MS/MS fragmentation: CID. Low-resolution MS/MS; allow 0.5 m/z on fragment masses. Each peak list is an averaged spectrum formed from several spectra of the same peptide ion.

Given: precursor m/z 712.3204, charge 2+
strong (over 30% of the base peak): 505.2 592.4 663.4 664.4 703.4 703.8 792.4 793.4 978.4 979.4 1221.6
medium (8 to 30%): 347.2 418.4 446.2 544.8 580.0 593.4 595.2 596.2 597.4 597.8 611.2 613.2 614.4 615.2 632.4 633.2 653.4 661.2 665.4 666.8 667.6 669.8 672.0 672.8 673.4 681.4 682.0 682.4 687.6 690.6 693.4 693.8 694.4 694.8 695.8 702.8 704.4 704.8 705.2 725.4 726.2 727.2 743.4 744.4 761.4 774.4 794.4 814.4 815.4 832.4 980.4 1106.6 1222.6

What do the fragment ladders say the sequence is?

The neutral mass of the precursor (m/z 712.3204, 2+) is 1422.626 Da.

y ions, from the C-terminus, starting at water plus a proton (19.018):
y 347.2: +328.2 = residues left unassigned
y 418.4: +71.2 = A
y 505.2: +86.8 = S
y 592.4: +87.2 = S
y 663.4: +71.0 = A
y 792.4: +129.0 = E
y 978.4: +186.0 = W
y 1106.6: +128.2 = K/Q
y 1221.6: +115.0 = D
Difference between MH+ and the last y ion: 202.0 = a gap, perhaps A + M, or C + V, or D + S, or T + T

b series, N-terminal residue first, counted from a proton (1.007):
b 446.2: +445.2 = residues left unassigned
b 632.4: +186.2 = W
b 761.4: +129.0 = E
b 832.4: +71.0 = A

Partial sequence: {202.0}D(K/Q)WEASSA{328.2}.

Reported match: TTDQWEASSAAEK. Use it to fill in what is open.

TT accounts for the 202.0 gap (calc. 202.095).
AEK accounts for the 328.2 gap (calc. 328.175).
The peptide's calculated mass is 1422.626 Da.

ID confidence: very high
Assigned peaks:
y8: 792.4
y7: 663.4
y9: 978.4
y6: 592.4
prec-H2O++: 703.8
y8 13C: 793.4
y9 13C: 979.4
y5: 505.2
y11: 1221.6
y7 13C: 664.4
b7-H2O: 814.4
b5: 632.4
y4: 418.4
b5-H2O: 614.4
b4: 446.2
b6-H2O: 743.4
b6: 761.4
y6 13C: 593.4
y8-H2O: 774.4
b7: 832.4
y10: 1106.6
y3: 347.2
y11 13C: 1222.6